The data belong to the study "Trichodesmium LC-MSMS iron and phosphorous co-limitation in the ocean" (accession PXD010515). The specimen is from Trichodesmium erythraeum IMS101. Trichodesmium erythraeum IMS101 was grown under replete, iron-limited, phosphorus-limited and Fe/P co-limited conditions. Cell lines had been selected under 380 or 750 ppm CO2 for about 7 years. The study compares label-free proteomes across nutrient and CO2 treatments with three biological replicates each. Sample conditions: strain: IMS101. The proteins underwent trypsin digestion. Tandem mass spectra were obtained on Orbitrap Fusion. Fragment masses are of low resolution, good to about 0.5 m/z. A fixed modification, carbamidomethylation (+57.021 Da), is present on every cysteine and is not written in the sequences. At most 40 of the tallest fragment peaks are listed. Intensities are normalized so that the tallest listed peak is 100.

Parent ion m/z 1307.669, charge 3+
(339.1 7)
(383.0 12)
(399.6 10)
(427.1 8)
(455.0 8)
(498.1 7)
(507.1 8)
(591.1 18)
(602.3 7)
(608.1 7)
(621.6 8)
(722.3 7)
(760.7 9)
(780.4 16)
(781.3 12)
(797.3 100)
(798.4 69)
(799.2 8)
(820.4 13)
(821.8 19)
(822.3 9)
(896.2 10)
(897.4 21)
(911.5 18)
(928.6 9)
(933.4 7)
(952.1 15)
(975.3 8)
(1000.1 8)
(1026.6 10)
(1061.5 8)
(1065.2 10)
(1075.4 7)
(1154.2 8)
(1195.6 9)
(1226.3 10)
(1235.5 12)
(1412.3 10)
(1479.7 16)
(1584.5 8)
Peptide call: EGVDPETGNTTLQNWLINVTGTTINQVEVPPVESIR
Posterior probability: 60%
Other candidates: anything else (40%)
Explained peaks:
(339.1 7) <?>
(383.0 12) <b4-H2O>
(399.6 10) <?>
(427.1 8) <?>
(455.0 8) <?>
(498.1 7) <b5>
(507.1 8) <?>
(591.1 18) <?>
(602.3 7) <?>
(608.1 7) <?>
(621.6 8) <?>
(722.3 7) <?>
(760.7 9) <?>
(780.4 16) <y7-NH3>
(781.3 12) <?>
(797.3 100) <y7>
(798.4 69) <?>
(799.2 8) <?>
(820.4 13) <?>
(821.8 19) <b15²⁺>
(822.3 9) <?>
(896.2 10) <?>
(897.4 21) <?>
(911.5 18) <?>
(928.6 9) <?>
(933.4 7) <?>
(952.1 15) <?>
(975.3 8) <?>
(1000.1 8) <b10>
(1026.6 10) <?>
(1061.5 8) <?>
(1065.2 10) <?>
(1075.4 7) <?>
(1154.2 8) <?>
(1195.6 9) <?>
(1226.3 10) <?>
(1235.5 12) <y11-NH3>
(1412.3 10) <?>
(1479.7 16) <y13>
(1584.5 8) <?>